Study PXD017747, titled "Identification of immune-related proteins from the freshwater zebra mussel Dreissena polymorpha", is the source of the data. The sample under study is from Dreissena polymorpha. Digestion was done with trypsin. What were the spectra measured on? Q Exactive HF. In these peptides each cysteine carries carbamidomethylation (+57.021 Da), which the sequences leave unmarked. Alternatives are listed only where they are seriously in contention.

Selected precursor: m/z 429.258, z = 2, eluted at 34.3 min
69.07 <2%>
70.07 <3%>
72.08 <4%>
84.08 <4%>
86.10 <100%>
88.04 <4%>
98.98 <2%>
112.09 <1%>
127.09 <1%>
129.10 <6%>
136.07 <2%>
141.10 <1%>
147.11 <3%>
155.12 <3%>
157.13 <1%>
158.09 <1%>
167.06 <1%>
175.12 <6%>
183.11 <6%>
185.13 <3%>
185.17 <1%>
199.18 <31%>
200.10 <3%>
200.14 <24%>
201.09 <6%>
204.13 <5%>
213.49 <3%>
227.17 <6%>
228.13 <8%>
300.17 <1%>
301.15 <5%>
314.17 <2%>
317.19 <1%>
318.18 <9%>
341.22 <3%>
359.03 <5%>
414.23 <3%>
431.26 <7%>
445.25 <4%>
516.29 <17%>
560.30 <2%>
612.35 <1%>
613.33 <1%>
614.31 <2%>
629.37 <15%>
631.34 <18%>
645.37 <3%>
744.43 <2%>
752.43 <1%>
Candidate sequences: {"IIAELNGK": 0.99}
Theoretical neutral mass: 856.5018 Da; Matched intensity: 72%; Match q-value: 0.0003; Neutral mass: 856.501 Da
Marked peaks:
84.08	imm(K-NH3)
86.10	imm(L/I)
129.10	y1-H2O
147.11	y1
157.13	internal-IA-CO
185.13	internal-IA
199.18	a2
200.14	internal-LN-CO
201.09	internal-AE
204.13	y2
227.17	b2
228.13	internal-LN
300.17	y3-H2O
301.15	y3-NH3
314.17	internal-IAE
318.18	y3
414.23	y4-NH3
431.26	y4
560.30	y5
613.33	y6-H2O
614.31	y6-NH3
631.34	y6